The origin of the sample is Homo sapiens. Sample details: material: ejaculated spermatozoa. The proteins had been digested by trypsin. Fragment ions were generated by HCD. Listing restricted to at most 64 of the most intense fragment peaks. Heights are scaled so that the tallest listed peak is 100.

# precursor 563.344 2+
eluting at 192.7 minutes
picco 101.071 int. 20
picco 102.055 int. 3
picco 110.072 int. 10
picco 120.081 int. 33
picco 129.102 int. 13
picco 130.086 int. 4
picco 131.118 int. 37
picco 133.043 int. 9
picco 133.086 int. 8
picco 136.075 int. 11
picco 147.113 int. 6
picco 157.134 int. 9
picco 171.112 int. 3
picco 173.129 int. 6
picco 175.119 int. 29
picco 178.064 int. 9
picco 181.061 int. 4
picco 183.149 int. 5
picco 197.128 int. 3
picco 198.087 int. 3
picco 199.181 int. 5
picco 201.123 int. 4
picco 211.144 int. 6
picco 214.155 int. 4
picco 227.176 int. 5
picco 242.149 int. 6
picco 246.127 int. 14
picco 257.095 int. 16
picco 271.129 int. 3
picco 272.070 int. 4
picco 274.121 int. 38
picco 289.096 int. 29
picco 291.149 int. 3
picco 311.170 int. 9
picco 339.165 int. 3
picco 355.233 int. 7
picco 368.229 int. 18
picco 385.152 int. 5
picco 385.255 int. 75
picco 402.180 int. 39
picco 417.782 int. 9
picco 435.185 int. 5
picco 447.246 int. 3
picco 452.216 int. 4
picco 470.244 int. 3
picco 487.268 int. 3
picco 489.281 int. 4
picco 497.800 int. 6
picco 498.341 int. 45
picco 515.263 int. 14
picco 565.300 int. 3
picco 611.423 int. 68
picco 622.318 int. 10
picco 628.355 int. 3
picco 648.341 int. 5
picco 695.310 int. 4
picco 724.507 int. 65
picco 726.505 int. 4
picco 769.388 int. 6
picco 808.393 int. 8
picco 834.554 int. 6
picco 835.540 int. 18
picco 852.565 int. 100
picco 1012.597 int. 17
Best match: IC(+57.02)QLLIPLR (confidence 99%)
Mods: carbamidomethylation on C2; Formula: C51H92N14O12S; Theoretical neutral mass: 1124.6740 Da; Share of listed intensity explained: 69%
Fragment matches:
picco 101.071 int. 20 <imm. Q>
picco 102.055 int. 3 <?>
picco 110.072 int. 10 <?>
picco 120.081 int. 33 <?>
picco 129.102 int. 13 <?>
picco 130.086 int. 4 <?>
picco 131.118 int. 37 <?>
picco 133.043 int. 9 <imm. C(cam)>
picco 133.086 int. 8 <?>
picco 136.075 int. 11 <?>
picco 147.113 int. 6 <?>
picco 157.134 int. 9 <?>
picco 171.112 int. 3 <?>
picco 173.129 int. 6 <?>
picco 175.119 int. 29 <y1>
picco 178.064 int. 9 <?>
picco 181.061 int. 4 <?>
picco 183.149 int. 5 <int IP-CO>
picco 197.128 int. 3 <?>
picco 198.087 int. 3 <?>
picco 199.181 int. 5 <int LL-CO>
picco 201.123 int. 4 <?>
picco 211.144 int. 6 <int IP>
picco 214.155 int. 4 <int QL-CO>
picco 227.176 int. 5 <int LL>
picco 242.149 int. 6 <int QL>
picco 246.127 int. 14 <a2>
picco 257.095 int. 16 <?>
picco 271.129 int. 3 <?>
picco 272.070 int. 4 <?>
picco 274.121 int. 38 <b2>
picco 289.096 int. 29 <int C(+57.02)Q>
picco 291.149 int. 3 <?>
picco 311.170 int. 9 <?>
picco 339.165 int. 3 <?>
picco 355.233 int. 7 <int QLL>
picco 368.229 int. 18 <y3-NH3>
picco 385.152 int. 5 <b3-NH3>
picco 385.255 int. 75 <y3>
picco 402.180 int. 39 <b3>
picco 417.782 int. 9 <?>
picco 435.185 int. 5 <?>
picco 447.246 int. 3 <?>
picco 452.216 int. 4 <?>
picco 470.244 int. 3 <?>
picco 487.268 int. 3 <a4>
picco 489.281 int. 4 <?>
picco 497.800 int. 6 <?>
picco 498.341 int. 45 <y4>
picco 515.263 int. 14 <b4>
picco 565.300 int. 3 <?>
picco 611.423 int. 68 <y5>
picco 622.318 int. 10 <?>
picco 628.355 int. 3 <?>
picco 648.341 int. 5 <?>
picco 695.310 int. 4 <?>
picco 724.507 int. 65 <y6>
picco 726.505 int. 4 <?>
picco 769.388 int. 6 <?>
picco 808.393 int. 8 <?>
picco 834.554 int. 6 <?>
picco 835.540 int. 18 <y7-NH3>
picco 852.565 int. 100 <y7>
picco 1012.597 int. 17 <y8>